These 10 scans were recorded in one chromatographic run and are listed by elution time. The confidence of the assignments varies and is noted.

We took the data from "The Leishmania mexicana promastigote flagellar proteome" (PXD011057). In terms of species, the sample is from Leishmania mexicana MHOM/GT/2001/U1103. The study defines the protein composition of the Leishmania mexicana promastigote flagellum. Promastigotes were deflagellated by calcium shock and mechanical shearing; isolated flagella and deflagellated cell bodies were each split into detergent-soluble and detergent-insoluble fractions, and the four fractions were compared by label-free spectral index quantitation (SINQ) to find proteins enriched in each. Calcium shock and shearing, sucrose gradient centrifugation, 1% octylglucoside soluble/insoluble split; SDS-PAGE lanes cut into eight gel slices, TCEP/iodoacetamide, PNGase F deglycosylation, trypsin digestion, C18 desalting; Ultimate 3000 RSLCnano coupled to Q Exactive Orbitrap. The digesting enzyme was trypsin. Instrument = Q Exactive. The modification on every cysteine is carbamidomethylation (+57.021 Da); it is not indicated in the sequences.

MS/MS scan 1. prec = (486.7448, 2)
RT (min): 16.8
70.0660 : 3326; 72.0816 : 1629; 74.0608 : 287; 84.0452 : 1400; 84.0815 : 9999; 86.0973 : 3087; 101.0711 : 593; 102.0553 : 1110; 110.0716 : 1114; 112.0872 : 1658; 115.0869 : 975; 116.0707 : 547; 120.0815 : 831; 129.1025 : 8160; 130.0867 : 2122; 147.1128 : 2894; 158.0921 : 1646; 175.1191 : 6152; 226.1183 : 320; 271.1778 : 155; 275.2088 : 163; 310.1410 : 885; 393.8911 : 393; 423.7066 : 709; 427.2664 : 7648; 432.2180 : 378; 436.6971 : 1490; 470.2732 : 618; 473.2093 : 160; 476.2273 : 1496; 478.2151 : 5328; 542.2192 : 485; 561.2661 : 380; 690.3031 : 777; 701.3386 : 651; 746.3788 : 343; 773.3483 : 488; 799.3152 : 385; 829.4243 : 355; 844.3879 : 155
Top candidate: KAAQTYM[+31.9898]K, 40%
Annotated peaks: 74.0608 = imm. T; 84.0452 = imm. Q-NH3; 84.0815 = imm. K-NH3; 101.0711 = imm. Q; 129.1025 = y1-H2O; 130.0867 = y1-NH3; 147.1128 = y1; 271.1778 = b3; 310.1410 = y2; 473.2093 = y3; 773.3483 = y6; 844.3879 = y7

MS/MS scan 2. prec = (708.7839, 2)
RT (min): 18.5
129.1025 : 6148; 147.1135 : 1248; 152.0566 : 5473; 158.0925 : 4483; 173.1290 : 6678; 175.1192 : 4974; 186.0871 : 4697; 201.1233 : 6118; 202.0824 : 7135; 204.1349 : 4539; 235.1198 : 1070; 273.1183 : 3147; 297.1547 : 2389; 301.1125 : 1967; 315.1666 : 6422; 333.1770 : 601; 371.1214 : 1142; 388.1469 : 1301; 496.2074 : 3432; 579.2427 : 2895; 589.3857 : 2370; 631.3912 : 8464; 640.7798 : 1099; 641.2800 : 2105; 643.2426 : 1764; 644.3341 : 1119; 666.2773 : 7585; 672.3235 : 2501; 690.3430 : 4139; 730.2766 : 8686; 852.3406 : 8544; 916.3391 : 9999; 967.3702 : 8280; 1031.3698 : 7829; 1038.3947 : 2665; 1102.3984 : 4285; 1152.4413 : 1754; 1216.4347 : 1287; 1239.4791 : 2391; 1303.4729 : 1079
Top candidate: ISNADGESM[+15.9949]M[+31.9898]EGK, 90%
Mass error: -0.9 ppm; Matched intensity: 77%
Annotated peaks: 129.1025 = y1-H2O; 147.1135 = y1; 158.0925 = internal-NA-CO; 173.1290 = a2; 186.0871 = internal-NA; 201.1233 = b2; 202.0824 = internal-SN; 204.1349 = y2; 273.1183 = internal-SNA; 297.1547 = b3-H2O; 301.1125 = internal-NAD; 315.1666 = b3; 333.1770 = y3; 388.1469 = internal-SNAD; 496.2074 = y4; 579.2427 = y5-CH4SO; 643.2426 = y5; 666.2773 = y6-CH4SO; 730.2766 = y6; 852.3406 = y8-CH4SO; 916.3391 = y8; 967.3702 = y9-CH4SO; 1031.3698 = y9; 1102.3984 = y10; 1152.4413 = y11-CH4SO; 1216.4347 = y11; 1239.4791 = y12-CH4SO; 1303.4729 = y12

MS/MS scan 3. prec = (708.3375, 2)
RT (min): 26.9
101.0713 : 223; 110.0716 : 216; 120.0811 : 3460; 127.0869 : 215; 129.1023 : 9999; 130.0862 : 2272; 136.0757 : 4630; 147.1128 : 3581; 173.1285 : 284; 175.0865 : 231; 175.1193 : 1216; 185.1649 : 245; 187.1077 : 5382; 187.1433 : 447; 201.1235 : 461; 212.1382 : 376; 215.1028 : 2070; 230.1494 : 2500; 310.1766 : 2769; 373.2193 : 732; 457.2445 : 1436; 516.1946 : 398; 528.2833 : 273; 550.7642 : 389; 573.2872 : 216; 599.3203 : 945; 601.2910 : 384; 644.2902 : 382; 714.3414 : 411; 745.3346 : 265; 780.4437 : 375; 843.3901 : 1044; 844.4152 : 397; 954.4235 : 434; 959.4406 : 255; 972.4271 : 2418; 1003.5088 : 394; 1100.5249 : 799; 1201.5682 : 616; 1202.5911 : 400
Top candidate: DVTKEEDAAFYK, 75%
Annotated peaks: 120.0811 = imm. F; 129.1023 = y1-H2O; 130.0862 = y1-NH3; 136.0757 = imm. Y; 147.1128 = y1; 173.1285 = internal-VT-CO; 187.1077 = a2; 201.1235 = internal-VT; 212.1382 = internal-TK-H2O; 215.1028 = b2; 230.1494 = internal-TK; 310.1766 = y2; 457.2445 = y3; 528.2833 = y4; 550.7642 = y9^2+; 573.2872 = b5; 599.3203 = y5; 601.2910 = y10^2+; 714.3414 = y6; 843.3901 = y7; 954.4235 = y8-H2O; 959.4406 = b9; 972.4271 = y8; 1100.5249 = y9; 1201.5682 = y10

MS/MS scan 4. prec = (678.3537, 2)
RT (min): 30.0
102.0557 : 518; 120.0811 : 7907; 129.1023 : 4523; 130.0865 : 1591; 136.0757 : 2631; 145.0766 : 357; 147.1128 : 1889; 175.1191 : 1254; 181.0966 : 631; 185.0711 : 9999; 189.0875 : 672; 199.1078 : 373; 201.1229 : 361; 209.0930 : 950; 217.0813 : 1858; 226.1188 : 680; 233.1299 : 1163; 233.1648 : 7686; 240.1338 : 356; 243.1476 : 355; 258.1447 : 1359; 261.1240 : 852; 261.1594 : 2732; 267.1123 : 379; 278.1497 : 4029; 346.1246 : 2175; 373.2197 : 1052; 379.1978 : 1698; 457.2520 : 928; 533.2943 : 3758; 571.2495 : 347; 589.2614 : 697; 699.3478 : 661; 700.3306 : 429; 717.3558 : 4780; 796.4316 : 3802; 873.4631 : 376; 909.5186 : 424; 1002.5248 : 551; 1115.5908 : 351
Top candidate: SEEVLPLEGPQR at M+2, 65%
Annotated peaks: 102.0557 = imm. E; 175.1191 = y1; 189.0875 = a2; 217.0813 = b2; 346.1246 = b3; 457.2520 = y4; 796.4316 = y7; 909.5186 = y8

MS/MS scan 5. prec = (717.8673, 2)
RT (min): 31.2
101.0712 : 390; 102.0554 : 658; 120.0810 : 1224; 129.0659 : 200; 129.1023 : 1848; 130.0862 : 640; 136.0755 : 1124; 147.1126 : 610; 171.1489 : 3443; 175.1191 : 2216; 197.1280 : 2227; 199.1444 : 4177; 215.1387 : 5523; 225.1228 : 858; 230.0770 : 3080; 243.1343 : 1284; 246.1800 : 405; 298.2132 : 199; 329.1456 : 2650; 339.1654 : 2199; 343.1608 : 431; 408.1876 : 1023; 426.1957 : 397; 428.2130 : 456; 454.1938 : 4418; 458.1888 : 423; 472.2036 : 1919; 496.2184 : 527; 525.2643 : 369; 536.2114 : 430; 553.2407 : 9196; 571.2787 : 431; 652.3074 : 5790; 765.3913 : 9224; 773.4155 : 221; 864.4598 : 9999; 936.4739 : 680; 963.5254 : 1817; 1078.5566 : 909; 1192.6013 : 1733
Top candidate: EINDVVLVGGM[+31.9898]TR, 85%
Mass error: +1.1 ppm; Matched intensity: 85%
Annotated peaks: 102.0554 = a1; 171.1489 = internal-VV-CO; 175.1191 = y1; 199.1444 = internal-VV; 215.1387 = a2; 225.1228 = b2-H2O; 230.0770 = internal-ND; 243.1343 = b2; 329.1456 = internal-NDV; 339.1654 = b3-H2O; 343.1608 = internal-IND; 428.2130 = internal-NDVV; 454.1938 = b4-H2O; 472.2036 = b4; 496.2184 = y4; 536.2114 = y5-NH3; 553.2407 = y5; 652.3074 = y6; 765.3913 = y7; 864.4598 = y8; 963.5254 = y9; 1078.5566 = y10; 1192.6013 = y11

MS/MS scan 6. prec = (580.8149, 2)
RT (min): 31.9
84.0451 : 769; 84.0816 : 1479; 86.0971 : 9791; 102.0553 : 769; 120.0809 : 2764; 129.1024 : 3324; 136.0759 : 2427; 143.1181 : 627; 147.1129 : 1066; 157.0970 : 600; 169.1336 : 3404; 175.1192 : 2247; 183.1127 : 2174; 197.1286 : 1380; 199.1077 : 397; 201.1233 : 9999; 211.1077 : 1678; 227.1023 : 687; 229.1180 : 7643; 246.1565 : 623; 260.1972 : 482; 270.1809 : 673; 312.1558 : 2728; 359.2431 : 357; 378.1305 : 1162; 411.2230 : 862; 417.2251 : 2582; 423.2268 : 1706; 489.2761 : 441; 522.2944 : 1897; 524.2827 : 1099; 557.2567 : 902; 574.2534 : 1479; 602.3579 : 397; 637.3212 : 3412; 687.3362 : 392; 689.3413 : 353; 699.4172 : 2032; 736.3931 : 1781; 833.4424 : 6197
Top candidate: EVVPVDVM[+31.9898]LK, 90%
Mass error: -0.5 ppm; Matched intensity: 78%
Annotated peaks: 84.0451 = imm. E-H2O; 84.0816 = imm. K-NH3; 86.0971 = imm. L/I; 102.0553 = a1; 129.1024 = y1-H2O; 147.1129 = y1; 169.1336 = internal-VP-CO; 197.1286 = internal-VP; 201.1233 = a2; 211.1077 = b2-H2O; 229.1180 = b2; 260.1972 = y2; 312.1558 = internal-PVD; 378.1305 = internal-DVM[+31.9898]; 411.2230 = internal-VPVD; 417.2251 = y7^2+; 423.2268 = y3; 522.2944 = y4; 574.2534 = internal-PVDVM[+31.9898]; 637.3212 = y5; 687.3362 = internal-PVDVM[+31.9898]L; 736.3931 = y6; 833.4424 = y7

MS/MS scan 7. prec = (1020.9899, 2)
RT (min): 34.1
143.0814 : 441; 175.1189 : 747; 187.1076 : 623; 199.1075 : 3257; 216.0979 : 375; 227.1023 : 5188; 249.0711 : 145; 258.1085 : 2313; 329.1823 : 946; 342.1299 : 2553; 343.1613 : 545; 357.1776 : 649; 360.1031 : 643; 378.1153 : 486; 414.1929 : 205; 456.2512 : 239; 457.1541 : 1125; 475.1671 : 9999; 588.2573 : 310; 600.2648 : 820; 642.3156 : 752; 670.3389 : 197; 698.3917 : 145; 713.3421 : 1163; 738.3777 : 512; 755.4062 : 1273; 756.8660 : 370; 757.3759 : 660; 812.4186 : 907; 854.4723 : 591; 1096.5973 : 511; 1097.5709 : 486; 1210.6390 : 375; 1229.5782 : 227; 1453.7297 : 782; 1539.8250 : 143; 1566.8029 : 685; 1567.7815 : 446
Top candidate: AADVGADLVGKVENNIPEDD, 99%
Mass error: +0.2 ppm; Matched intensity: 82%; Peptide ends: one end was not made by the enzyme
Annotated peaks: 143.0814 = b2; 199.1075 = internal-PE-CO; 227.1023 = internal-PE; 249.0711 = y2; 258.1085 = b3; 329.1823 = a4; 342.1299 = internal-PED; 343.1613 = internal-VEN; 357.1776 = b4; 360.1031 = y3-H2O; 378.1153 = y3; 414.1929 = b5; 457.1541 = y4-H2O; 475.1671 = y4; 588.2573 = y5; 600.2648 = b7; 670.3389 = b14^2+; 713.3421 = b8; 812.4186 = b9; 1096.5973 = b12; 1229.5782 = y11; 1453.7297 = b15; 1566.8029 = b16

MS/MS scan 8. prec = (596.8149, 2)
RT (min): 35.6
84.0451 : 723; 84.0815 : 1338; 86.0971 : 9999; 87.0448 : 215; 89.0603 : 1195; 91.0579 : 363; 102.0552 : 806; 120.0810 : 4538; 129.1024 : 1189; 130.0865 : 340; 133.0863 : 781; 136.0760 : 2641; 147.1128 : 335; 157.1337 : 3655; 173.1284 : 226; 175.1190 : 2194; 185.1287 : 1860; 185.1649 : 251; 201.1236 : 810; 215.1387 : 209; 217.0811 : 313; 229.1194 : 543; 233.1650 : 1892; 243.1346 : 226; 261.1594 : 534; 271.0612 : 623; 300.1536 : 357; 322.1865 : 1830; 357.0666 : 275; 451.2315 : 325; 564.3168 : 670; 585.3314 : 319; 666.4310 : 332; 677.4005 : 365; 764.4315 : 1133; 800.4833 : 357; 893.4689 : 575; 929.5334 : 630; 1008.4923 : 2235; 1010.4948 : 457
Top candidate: ALDESLIEFR, 99%
Mass error: +1.4 ppm; Matched intensity: 70%; Peptide ends: one end was not made by the enzyme
Annotated peaks: 84.0451 = imm. E-H2O; 86.0971 = imm. L/I; 102.0552 = imm. E; 120.0810 = imm. F; 157.1337 = a2; 173.1284 = internal-SL-CO; 175.1190 = y1; 185.1287 = b2; 201.1236 = internal-SL; 215.1387 = internal-IE-CO; 217.0811 = internal-ES; 229.1194 = internal-LD; 243.1346 = internal-IE; 300.1536 = b3; 322.1865 = y2; 451.2315 = y3; 564.3168 = y4; 677.4005 = y5; 764.4315 = y6; 893.4689 = y7; 1008.4923 = y8

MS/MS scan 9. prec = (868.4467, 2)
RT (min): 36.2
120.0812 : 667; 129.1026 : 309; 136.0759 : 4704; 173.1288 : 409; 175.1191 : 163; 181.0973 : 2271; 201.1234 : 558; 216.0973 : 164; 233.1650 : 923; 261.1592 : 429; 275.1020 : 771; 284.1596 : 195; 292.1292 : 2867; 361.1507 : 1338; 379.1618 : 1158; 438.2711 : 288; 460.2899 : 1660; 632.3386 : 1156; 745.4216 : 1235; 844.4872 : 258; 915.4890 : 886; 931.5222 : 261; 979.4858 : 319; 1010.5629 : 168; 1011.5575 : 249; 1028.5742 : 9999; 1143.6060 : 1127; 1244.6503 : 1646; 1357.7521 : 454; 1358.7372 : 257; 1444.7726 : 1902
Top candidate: YQSLTDPSVLGDATRL, 99%
Mass error: +0.0 ppm; Matched intensity: 82%; Peptide ends: one end was not made by the enzyme
Annotated peaks: 136.0759 = imm. Y; 173.1288 = internal-SL-CO; 201.1234 = internal-SL; 216.0973 = internal-QS; 275.1020 = b2-NH3; 284.1596 = internal-PSV; 292.1292 = b2; 361.1507 = b3-H2O; 379.1618 = b3; 460.2899 = y4; 632.3386 = y6; 745.4216 = y7; 844.4872 = y8; 931.5222 = y9; 1010.5629 = y10-H2O; 1011.5575 = y10-NH3; 1028.5742 = y10; 1143.6060 = y11; 1244.6503 = y12; 1444.7726 = y14

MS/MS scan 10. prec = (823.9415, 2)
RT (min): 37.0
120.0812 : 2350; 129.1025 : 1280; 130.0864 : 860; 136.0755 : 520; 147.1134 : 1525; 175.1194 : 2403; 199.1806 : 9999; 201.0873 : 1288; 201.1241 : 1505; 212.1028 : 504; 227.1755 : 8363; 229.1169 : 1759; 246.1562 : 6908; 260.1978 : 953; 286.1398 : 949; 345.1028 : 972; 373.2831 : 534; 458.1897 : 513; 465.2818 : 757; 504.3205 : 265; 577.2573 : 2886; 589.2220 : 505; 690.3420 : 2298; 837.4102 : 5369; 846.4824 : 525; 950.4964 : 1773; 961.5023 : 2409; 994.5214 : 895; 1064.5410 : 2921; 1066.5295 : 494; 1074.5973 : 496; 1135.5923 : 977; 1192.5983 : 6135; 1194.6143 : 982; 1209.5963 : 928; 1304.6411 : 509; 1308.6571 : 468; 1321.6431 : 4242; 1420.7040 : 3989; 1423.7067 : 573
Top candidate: IIVEGANLFISQ[+0.9840]DAR, 95%
Mass error: +0.6 ppm; Matched intensity: 76%
Annotated peaks: 120.0812 = imm. F; 175.1194 = y1; 199.1806 = a2; 201.1241 = internal-IS; 227.1755 = b2; 229.1169 = internal-VE; 246.1562 = y2; 286.1398 = internal-VEG; 577.2573 = y5; 690.3420 = y6; 837.4102 = y7; 950.4964 = y8; 1064.5410 = y9; 1192.5983 = y11; 1321.6431 = y12; 1420.7040 = y13